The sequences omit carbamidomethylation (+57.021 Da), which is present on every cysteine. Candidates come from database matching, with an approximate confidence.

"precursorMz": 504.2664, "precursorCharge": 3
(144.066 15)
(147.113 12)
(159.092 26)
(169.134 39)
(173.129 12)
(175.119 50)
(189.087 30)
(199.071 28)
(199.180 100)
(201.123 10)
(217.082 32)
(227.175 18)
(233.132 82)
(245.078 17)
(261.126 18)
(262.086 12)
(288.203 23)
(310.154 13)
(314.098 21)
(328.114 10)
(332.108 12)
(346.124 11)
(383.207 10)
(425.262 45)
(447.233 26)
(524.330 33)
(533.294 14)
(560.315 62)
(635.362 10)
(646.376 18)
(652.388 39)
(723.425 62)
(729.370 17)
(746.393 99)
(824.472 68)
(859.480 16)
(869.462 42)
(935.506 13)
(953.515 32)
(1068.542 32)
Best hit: LLDTDETAQVHLR (high, 99%)
PTMs: none; Formula: C64H107N19O23; Bonds covered: 10 of 12
Matched peaks:
* 175.119 = y1
* 288.203 = y2
* 425.262 = y3
* 524.330 = y4
* 652.388 = y5
* 723.425 = y6
* 824.472 = y7
* 953.515 = y8
* 1068.542 = y9
* 227.175 = b2
* 635.362 = y5-NH3
* 935.506 = y8-H2O
* 199.180 = a2
* 189.087 = int(DT-CO)
* 199.071 = int(DT-H2O)
* 217.082 = int(DT)
* 245.078 = int(DE)
* 314.098 = int(DTD-H2O)
* 328.114 = int(TDE-H2O)
* 332.108 = int(DTD)
* 346.124 = int(TDE)

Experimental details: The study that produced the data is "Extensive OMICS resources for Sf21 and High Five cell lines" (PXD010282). Species listed for the study: Spodoptera frugiperda and Trichoplusia ni. The sample: strain: Sf21; material: cells; extract: tryptic peptides, high pH reversed-phase prefractionated; method: MaxQuant Andromeda peak list, HCD FTMS. Enzyme used for proteolysis: trypsin. Multiply charged fragments may be listed at their singly charged m/z, since the data were charge-deconvoluted.